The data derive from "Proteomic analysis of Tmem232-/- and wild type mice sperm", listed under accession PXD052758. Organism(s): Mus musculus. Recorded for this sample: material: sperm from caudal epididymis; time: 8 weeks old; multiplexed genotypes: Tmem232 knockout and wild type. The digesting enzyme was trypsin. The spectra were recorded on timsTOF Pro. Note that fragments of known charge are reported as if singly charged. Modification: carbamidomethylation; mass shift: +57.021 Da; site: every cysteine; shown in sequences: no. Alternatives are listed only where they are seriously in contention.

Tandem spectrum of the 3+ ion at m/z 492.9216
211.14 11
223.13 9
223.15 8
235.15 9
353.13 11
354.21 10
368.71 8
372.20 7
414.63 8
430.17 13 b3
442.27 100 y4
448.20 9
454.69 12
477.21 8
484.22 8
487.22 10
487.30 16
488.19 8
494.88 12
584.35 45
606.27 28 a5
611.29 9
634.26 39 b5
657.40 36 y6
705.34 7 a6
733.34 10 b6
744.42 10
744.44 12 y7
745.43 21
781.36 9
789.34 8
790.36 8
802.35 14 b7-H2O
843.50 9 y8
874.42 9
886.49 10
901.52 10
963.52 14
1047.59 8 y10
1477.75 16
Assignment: HEYGFVSSKPLGR, probable
PTMs: none | Chemical formula: C67H101N19O19 | Calculated monoisotopic mass: 1475.7521 Da | Precursor mass error: -6.2 ppm | Intensity explained: 45% | Cleavages seen: 5 of 12 | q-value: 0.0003 | Species: Mus musculus